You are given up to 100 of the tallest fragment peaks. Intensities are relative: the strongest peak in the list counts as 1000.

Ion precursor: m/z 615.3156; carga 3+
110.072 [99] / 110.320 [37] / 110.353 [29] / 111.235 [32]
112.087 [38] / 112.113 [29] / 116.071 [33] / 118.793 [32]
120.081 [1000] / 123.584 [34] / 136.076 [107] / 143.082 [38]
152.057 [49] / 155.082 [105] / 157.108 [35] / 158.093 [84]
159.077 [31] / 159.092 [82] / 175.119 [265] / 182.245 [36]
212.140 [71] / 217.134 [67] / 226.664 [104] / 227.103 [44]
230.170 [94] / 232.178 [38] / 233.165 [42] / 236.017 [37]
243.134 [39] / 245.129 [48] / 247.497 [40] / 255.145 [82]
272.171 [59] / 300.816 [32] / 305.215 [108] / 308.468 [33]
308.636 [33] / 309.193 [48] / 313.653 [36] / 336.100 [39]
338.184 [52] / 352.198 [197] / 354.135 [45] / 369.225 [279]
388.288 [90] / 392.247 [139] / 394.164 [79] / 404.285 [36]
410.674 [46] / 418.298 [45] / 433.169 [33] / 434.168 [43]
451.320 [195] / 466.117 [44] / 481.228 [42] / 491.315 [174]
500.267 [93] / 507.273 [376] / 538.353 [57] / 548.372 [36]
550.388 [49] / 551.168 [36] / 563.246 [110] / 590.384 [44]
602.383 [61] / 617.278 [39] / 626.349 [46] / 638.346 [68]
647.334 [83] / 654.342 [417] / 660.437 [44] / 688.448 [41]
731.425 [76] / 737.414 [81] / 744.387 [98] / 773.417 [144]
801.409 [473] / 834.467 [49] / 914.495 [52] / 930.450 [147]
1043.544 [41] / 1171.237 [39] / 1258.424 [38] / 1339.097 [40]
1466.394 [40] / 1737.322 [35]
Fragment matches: y_1 +R = 175.119, y_2 +P = 272.171, y_3 +P = 369.225, y_4 +M = 500.267, y_5 +F = 647.334, y_6 +P = 744.387, y_8 +EG = 930.450, b_1 +[TMTpro]-S = 392.247, b_2 +D = 507.273, b_3 +F = 654.342, b_4 +F = 801.409, b_5 +L = 914.495, b_6 +E = 1043.544, y_1-H2O = 157.108, y_1-NH3 = 158.093, y_2-NH3 = 255.145, y_3-NH3 = 352.198, a_3 = 626.349, a_4 = 773.417, internal GP = 155.082, internal PF-CO = 217.134, internal LE = 243.134, internal PF = 245.129, imm R-NH3 = 112.087, imm F = 120.081, whole tag = 305.215
Likeliest peptide: [TMTpro]-SDFFLEGPFMPPR
Estimated probability: 99%
PTMs: a TMTpro tag on the N-terminus | Molecular formula: C81[13C]7H127N17[15N]2O22S | Calculated mass: 1842.9299 Da | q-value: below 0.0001 | Organism: Homo sapiens | Neutral mass: 1842.925 Da

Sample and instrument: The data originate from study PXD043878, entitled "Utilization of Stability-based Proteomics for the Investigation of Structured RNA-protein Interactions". This one is from Homo sapiens. The sample: strain: LNCaP; material: nuclear lysate. Digestion protease: trypsin. Setup: Orbitrap Exploris 480, HCD.